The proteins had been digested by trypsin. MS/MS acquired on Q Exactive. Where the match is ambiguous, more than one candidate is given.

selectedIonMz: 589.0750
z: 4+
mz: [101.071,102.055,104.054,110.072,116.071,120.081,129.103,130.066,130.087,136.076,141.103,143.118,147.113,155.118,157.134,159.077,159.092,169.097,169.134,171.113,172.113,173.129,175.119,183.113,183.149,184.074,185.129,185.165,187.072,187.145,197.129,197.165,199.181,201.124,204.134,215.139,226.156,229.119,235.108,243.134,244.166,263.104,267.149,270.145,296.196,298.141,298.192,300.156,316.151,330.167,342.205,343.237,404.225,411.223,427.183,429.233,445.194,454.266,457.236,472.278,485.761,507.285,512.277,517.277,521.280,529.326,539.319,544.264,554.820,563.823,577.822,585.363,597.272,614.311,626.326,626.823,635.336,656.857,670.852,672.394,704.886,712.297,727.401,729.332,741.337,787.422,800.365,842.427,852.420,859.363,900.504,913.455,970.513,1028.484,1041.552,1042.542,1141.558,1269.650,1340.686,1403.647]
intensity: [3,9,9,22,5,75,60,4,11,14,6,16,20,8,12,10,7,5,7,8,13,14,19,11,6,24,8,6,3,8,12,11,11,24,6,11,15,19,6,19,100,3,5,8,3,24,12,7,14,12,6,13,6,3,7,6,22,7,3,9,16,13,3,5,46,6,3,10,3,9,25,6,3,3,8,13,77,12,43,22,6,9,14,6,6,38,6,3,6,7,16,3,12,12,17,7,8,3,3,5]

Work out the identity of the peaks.
147.113 -> y1, 244.166 -> y2, 343.237 -> y3, 472.278 -> y4, 585.363 -> y5, 672.394 -> y6, 787.422 -> y7, 900.504 -> y8, 529.326 -> b4, 970.513 -> b9, 485.761 -> b9++, 1041.552 -> b10, 521.280 -> b10++, 577.822 -> b11++, 635.336 -> b12++, 670.852 -> b13++, 727.401 -> b14++, 129.103 -> y1-H2O, 130.087 -> y1-NH3, 226.156 -> y2-H2O, 454.266 -> y4-H2O, 512.277 -> b10-H2O++, 626.326 -> b12-H2O++, 626.823 -> b12-NH3++, 270.145 -> int PAT, 298.141 -> int LDS-H2O, 300.156 -> int DAL, 316.151 -> int LDS, 330.167 -> int SIE, 342.205 -> int LLD, 429.233 -> int LLDS, 445.194 -> int DSIE, 102.055 -> imm(E), 104.054 -> imm(M)

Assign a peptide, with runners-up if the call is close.
KIMRPATGDALDALLDSIEVPK
Estimated probability: 99%
Next best: -